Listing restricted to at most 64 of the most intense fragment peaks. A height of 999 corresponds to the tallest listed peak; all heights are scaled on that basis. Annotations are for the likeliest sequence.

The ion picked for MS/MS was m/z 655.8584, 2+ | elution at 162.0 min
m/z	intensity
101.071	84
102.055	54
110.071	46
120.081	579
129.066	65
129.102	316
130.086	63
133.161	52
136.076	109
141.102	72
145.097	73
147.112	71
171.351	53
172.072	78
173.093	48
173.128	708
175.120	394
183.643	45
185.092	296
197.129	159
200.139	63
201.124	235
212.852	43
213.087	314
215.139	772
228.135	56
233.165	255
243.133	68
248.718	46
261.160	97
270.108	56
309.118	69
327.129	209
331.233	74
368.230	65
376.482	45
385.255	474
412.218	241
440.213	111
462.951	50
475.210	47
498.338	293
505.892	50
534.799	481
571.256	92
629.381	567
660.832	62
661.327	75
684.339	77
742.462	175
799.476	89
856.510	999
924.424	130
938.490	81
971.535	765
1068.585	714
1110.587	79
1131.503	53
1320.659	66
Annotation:
y_1: 175.120
y_3: 385.255
y_4: 498.338
y_5: 629.381
y_6: 742.462
y_7: 799.476
y_8: 856.510
y_9: 971.535
y_10: 1068.585
y_10 2+: 534.799
b_2: 243.133
y_3-NH3: 368.230
a_1: 102.055
a_2: 215.139
int(PD-CO): 185.092
int(PD): 213.087
int(GGL): 228.135
int(PDG): 270.108
int(PDGG): 327.129
int(PDGGL): 440.213
int(PDGGLM): 571.256
What it could be: {"EIPDGGLMLPLR": "confident"}
Calculated monoisotopic mass: 1309.7064 Da
Explained intensity: 61%
Backbone bonds with an ion: 9 of 11
Protein match: Coronin-1A (CORO1A, P31146)
Position in protein: 110-121

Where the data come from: Species of origin: Homo sapiens. Spectra were acquired by HCD fragmentation.